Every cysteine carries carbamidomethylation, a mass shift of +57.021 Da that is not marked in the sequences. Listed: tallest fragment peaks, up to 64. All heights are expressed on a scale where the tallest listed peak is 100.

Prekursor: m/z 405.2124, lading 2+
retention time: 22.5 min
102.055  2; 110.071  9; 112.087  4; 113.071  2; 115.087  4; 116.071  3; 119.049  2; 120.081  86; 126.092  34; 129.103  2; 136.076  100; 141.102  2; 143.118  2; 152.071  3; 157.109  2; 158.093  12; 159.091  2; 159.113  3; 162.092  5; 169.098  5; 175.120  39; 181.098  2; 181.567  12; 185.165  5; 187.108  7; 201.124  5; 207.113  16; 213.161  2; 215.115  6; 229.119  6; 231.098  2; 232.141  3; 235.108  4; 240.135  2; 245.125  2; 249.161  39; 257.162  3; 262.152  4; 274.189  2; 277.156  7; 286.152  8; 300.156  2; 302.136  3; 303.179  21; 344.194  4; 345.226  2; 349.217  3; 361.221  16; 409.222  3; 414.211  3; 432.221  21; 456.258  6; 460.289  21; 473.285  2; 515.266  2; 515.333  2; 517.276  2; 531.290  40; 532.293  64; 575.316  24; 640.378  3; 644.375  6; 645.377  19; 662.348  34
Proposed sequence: FSDVSVR
Posterior probability: 99%
Mods: none
Formula: C35H56N10O12
Calculated mass: 808.4079 Da
Matched intensity: 36%
Backbone bonds with an ion: 6 of 6
From protein: DSC E3 ubiquitin ligase complex subunit 3 (DSC3, Q12015)
Species: Saccharomyces cerevisiae
Order not shown by the fragments: none
Assigned peaks:
m/z 175.120: y1
m/z 274.189: y2
m/z 361.221: y3
m/z 460.289: y4
m/z 575.316: y5
m/z 662.348: y6
m/z 235.108: b2
m/z 157.109: y1-H2O
m/z 158.093: y1-NH3
m/z 257.162: y2-NH3
m/z 344.194: y3-NH3
m/z 207.113: a2
m/z 302.136: SDV internal
m/z 112.087: imm. R-NH3
m/z 120.081: imm. F
Further peaks fit a co-eluting peptide: YLVEAGR (2+, m/z 404.22): y2 232.141, b2 277.156, y3 303.179, y4 432.221, y5 531.290, y6 644.375

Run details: The sample derives from Saccharomyces cerevisiae. Conditions of this sample: material: cells; medium: medium lacking leucine and uracil. Proteins were proteolysed with trypsin. The peptide ions were fragmented by HCD; the mass spectrometer was Orbitrap Eclipse.